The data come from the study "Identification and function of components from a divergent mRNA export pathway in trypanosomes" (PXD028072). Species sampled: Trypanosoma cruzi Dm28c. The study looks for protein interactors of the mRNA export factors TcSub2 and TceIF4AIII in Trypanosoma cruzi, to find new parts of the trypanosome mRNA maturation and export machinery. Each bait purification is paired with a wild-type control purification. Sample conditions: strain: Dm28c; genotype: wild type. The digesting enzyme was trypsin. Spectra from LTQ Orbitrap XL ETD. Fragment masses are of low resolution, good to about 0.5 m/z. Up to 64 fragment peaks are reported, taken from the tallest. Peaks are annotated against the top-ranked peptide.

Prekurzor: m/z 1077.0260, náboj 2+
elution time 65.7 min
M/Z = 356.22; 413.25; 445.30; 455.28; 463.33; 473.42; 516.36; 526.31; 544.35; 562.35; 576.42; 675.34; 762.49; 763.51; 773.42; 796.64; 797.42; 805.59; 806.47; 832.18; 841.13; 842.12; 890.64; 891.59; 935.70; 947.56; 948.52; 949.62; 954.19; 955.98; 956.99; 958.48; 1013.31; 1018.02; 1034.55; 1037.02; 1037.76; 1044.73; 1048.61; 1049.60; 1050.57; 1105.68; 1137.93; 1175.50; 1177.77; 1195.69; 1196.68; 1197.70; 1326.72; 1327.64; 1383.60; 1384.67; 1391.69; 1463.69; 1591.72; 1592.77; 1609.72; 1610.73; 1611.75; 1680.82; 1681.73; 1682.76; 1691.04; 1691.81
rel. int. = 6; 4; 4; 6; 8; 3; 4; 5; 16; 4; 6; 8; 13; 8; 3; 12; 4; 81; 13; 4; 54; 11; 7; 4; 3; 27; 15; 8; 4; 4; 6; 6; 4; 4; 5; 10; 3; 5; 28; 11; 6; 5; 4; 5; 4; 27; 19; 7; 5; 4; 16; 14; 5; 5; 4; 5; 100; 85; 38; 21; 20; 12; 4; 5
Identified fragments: 463.33: y4, 576.42: y5, 675.34: y6, 762.49: y7, 947.56: y9, 1048.61: y10, 1195.69: y11, 1326.72: y12, 1383.60: y13, 1609.72: y15, 805.59: y15^2+, 1680.82: y16, 841.13: y16^2+, 955.98: y18^2+, 473.42: b4, 544.35: b5, 958.48: b9, 1105.68: b10, 1391.69: b13, 1177.77: y11-H2O, 1591.72: y15-H2O, 1592.77: y15-NH3, 796.64: y15-H2O^2+, 356.22: b3-H2O, 455.28: b4-H2O, 526.31: b5-H2O, 516.36: a5, 763.51: y7 isotope, 948.52: y9 isotope, 1049.60: y10 isotope, 1196.68: y11 isotope, 1327.64: y12 isotope, 1384.67: y13 isotope, 1610.73: y15 isotope, 1681.73: y16 isotope
Top candidate: ELMVAPEGMFTGQSVLC[Carbamidomethyl]GVK
Est. probability: 99%
Mods: carbamidomethylation on C17
Formula: C93H153N23O29S3
Monoisotopic mass: 2152.0367 Da
Intensity explained: 77%
Backbone bonds with an ion: 12 of 19
Precursor neutral mass: 2152.037 Da
Stretches of unproven order: E1-L2, M3-V4, P6-E7, G12-Q13, C17-K20